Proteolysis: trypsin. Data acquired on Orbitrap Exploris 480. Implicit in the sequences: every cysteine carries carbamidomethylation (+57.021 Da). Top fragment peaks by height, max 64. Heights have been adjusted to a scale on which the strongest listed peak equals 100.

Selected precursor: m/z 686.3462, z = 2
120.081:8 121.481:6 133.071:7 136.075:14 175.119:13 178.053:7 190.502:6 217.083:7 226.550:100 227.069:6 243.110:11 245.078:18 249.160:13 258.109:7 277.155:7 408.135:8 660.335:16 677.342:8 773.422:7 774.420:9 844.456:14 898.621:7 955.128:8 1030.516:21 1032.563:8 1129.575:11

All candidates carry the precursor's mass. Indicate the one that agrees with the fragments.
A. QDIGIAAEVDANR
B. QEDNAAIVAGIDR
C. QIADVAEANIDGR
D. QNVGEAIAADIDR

QNVGEAIAADIDR, listed as D. The matched b and y ions number 1 for A, 2 for B, 1 for C and 7 for D.

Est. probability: 99%
Peak annotations:
175.119: y1
243.110: b2
258.109: internal-GEA
660.335: y6
677.342: prec-H2O²⁺
773.422: y7
844.456: y8
1030.516: y10
1129.575: y11